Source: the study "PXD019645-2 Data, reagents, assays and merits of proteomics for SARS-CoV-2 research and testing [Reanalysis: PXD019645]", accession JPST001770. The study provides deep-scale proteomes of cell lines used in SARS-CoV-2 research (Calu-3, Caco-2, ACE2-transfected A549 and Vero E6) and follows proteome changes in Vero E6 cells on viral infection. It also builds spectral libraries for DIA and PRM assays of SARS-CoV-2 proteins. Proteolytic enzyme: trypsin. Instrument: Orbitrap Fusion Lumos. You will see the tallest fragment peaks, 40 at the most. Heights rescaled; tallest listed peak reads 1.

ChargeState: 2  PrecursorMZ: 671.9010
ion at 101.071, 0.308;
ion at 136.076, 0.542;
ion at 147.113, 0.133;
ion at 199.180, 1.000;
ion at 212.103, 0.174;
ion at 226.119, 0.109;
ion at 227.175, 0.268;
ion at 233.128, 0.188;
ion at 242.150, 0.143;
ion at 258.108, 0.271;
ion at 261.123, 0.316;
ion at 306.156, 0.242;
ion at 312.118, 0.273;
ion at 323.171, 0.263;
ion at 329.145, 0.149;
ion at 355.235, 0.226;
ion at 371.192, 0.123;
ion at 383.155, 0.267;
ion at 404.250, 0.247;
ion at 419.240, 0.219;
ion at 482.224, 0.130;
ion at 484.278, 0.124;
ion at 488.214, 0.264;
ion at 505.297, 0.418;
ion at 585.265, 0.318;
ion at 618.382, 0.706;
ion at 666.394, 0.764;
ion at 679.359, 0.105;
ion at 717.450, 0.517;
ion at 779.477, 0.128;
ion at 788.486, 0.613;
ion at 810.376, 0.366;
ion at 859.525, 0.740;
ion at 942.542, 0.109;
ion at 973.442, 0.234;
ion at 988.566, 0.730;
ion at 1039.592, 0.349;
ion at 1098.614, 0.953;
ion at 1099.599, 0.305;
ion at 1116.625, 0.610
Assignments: 101.071 is immonium Q, 147.113 is y1, 199.180 is a2, 227.175 is b2, 242.150 is internal-IQ, 258.108 is internal-QE, 329.145 is internal-QEA, 355.235 is b3, 371.192 is internal-IQE, 404.250 is y4, 484.278 is b4, 505.297 is y5, 618.382 is y6, 717.450 is y7, 788.486 is y8, 859.525 is y9, 988.566 is y10, 1098.614 is y11-H2O, 1099.599 is y11-NH3, 1116.625 is y11
Interpretation: LIQEAAVLTSAVK
Conf.: very strong, 99%
Other possibilities: nothing close
Modifications: none
Formula: C60H107N15O19
Monoisotopic mass: 1341.7868 Da
Cleavages seen: 9 of 12
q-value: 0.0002
Neutral mass: 1341.787 Da
Order not fixed by the main ion series: S10-V12